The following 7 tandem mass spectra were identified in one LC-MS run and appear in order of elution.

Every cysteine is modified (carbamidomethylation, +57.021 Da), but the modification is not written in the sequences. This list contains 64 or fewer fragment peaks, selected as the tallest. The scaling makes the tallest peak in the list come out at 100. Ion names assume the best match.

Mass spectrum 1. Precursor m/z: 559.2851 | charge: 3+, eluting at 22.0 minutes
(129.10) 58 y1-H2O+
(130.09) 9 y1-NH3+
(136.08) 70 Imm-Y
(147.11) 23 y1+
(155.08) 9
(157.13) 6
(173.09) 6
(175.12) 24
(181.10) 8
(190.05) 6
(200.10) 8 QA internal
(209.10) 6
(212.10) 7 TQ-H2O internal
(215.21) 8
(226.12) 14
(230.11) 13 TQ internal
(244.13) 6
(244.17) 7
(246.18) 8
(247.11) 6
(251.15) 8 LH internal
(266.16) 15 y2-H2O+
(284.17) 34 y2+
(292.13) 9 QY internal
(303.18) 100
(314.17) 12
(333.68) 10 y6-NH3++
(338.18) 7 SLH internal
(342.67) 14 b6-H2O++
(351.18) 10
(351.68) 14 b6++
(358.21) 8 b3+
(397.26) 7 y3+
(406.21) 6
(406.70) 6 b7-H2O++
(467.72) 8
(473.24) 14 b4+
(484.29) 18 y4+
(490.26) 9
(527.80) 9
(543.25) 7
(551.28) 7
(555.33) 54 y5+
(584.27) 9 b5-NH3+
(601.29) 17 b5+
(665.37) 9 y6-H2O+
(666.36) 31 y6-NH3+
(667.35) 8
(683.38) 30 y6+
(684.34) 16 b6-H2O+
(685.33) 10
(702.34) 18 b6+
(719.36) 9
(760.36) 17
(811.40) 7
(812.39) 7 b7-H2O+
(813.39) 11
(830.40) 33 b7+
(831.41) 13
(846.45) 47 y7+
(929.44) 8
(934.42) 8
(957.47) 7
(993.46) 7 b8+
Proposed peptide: KTQDQTQYQASLHK
Confidence in the match: secure, 99%
Other possibilities: none found

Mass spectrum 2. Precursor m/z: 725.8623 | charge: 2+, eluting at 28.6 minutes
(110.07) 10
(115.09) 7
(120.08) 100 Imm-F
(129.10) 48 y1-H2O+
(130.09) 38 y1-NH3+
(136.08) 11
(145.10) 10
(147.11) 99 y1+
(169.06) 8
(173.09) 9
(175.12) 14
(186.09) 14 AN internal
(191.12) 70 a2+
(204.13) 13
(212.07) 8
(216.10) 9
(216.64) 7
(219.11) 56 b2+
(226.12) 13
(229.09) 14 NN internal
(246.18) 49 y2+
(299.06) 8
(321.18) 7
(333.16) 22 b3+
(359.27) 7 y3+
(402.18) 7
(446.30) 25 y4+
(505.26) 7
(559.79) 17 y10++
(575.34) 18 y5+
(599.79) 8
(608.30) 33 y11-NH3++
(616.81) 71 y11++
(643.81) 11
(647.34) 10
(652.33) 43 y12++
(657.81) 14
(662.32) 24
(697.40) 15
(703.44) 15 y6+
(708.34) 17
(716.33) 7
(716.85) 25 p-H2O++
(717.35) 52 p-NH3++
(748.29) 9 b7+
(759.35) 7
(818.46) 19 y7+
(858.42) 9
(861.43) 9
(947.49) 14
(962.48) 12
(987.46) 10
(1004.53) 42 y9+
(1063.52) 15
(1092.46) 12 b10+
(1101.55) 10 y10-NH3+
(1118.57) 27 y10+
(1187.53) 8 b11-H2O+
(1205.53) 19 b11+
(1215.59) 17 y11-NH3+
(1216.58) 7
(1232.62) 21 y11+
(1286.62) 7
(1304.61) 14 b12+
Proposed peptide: FANNGEDKESLVK
Confidence in the match: secure, 99%
Other possibilities: none found

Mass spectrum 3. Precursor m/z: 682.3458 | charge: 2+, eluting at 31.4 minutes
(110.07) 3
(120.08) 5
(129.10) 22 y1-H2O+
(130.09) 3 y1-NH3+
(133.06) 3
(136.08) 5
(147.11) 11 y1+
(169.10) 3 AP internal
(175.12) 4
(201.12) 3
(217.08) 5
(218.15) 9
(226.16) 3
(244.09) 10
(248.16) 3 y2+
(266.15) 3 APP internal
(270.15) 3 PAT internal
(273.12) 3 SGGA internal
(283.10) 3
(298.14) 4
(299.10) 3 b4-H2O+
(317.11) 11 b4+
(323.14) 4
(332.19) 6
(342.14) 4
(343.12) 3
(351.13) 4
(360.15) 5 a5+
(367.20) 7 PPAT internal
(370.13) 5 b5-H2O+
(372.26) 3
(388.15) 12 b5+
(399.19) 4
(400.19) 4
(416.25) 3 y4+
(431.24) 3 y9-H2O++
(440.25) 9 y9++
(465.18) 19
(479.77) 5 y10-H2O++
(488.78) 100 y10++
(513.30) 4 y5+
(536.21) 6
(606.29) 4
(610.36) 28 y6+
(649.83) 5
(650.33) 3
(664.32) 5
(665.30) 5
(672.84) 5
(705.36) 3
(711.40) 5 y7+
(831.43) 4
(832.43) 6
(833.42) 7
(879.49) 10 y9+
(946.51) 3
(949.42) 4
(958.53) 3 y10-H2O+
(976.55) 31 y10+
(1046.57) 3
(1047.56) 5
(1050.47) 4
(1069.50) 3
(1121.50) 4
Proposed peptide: DSGGAPPATPPPATK
Confidence in the match: secure, 99%
Other possibilities: none found

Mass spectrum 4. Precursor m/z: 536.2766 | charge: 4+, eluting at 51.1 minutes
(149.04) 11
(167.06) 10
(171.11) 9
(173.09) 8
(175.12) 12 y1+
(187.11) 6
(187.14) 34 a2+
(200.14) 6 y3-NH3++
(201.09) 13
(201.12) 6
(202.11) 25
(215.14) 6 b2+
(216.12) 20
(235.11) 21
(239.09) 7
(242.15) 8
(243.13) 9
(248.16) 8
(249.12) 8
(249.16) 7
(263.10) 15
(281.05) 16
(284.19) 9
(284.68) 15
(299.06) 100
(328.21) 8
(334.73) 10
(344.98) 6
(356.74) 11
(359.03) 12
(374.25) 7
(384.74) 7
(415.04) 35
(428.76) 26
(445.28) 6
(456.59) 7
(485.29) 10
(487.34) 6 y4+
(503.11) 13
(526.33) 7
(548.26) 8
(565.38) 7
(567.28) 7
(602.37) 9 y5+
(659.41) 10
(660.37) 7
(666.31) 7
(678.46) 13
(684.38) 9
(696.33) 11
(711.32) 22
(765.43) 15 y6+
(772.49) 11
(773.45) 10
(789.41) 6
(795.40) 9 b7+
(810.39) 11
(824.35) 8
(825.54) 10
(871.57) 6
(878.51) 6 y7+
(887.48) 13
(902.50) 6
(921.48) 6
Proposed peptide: TINLSHENEPEIYDAIKR
Confidence in the match: probable, 90%
Other possibilities: none found

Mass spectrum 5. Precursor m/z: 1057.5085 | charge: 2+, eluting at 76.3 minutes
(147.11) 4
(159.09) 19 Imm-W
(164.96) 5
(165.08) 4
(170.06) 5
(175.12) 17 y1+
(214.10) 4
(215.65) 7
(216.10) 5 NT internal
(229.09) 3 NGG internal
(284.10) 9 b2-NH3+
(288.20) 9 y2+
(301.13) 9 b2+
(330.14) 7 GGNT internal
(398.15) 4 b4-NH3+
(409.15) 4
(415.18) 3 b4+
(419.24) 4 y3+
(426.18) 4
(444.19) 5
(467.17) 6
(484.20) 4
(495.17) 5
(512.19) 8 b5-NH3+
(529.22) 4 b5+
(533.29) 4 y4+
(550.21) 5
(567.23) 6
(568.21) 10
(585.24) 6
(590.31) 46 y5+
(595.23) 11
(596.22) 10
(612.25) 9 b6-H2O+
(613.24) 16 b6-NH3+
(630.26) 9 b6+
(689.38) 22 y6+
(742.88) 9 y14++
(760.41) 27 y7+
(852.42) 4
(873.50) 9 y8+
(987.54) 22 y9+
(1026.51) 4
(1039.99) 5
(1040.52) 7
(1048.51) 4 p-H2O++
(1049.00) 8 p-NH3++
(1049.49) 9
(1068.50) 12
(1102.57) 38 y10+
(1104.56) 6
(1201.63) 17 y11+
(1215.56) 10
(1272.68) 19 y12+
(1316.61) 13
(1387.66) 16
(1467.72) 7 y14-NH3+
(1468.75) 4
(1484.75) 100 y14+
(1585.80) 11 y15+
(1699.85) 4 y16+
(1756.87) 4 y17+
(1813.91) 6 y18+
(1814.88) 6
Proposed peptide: WNGGNTPDAVDNLAVGNMLR
Confidence in the match: secure, 99%
Other possibilities: none found

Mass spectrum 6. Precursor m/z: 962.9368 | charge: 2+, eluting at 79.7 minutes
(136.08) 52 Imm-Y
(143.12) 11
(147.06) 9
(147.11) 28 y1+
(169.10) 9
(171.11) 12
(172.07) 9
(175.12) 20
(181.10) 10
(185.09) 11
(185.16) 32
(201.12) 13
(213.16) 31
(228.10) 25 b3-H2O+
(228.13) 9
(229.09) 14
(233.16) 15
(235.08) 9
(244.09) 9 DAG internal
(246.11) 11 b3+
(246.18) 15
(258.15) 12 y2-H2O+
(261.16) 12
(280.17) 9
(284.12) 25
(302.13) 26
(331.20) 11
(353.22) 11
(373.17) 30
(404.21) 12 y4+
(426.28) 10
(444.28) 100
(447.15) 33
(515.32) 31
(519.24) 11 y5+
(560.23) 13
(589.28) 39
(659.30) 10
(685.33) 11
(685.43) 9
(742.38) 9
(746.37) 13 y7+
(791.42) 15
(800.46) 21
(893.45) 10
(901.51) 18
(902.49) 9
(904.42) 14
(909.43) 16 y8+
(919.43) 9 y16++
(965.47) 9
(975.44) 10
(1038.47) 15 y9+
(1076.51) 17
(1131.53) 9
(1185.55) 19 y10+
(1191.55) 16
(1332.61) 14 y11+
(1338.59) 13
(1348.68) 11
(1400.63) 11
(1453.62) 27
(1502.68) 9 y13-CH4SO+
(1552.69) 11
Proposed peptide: STGISM(+15.99)FFEYNLDAGEK
Confidence in the match: secure, 99%
Other possibilities: none found

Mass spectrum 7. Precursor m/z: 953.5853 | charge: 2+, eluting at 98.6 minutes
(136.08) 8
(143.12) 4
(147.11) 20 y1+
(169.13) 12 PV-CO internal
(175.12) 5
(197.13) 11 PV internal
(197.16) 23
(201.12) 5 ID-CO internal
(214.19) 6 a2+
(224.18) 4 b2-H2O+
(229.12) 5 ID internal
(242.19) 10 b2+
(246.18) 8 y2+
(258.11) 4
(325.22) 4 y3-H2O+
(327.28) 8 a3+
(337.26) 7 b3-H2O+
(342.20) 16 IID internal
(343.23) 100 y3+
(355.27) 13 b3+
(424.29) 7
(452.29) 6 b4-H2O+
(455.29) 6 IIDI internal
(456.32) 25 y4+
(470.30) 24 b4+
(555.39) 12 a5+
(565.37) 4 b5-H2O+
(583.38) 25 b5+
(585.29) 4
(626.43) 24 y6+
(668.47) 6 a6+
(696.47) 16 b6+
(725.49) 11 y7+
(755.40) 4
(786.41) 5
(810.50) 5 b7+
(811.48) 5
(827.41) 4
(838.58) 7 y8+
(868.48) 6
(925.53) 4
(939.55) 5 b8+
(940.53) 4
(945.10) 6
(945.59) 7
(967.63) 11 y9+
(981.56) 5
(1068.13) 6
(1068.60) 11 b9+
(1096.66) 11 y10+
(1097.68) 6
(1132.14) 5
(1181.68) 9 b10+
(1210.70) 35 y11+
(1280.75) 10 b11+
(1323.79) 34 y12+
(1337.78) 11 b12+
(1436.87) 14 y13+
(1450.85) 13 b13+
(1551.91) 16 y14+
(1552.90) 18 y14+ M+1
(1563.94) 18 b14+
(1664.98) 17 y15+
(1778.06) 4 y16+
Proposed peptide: KIIDILNEELVGLLPVK
Confidence in the match: secure, 99%
Other possibilities: none found

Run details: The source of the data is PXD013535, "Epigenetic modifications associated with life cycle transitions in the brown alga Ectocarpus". Biological source: Ectocarpus siliculosus. Histones acid-extracted from isolated nuclei, TCA-precipitated, separated on 14% SDS-PAGE; bands excised and digested with trypsin/LysC (or chymotrypsin, ArgC, elastase); nanoLC-MS/MS on Q Exactive HF-X or TripleTOF 6600, Mascot search. Experimental condition: strain: Ec32; material: histones from isolated nuclei; extract: acid-extracted histones, SDS-PAGE gel band, protease digest. Proteins were cut into peptides with trypsin. MS/MS on Q Exactive HF-X, fragmentation by HCD.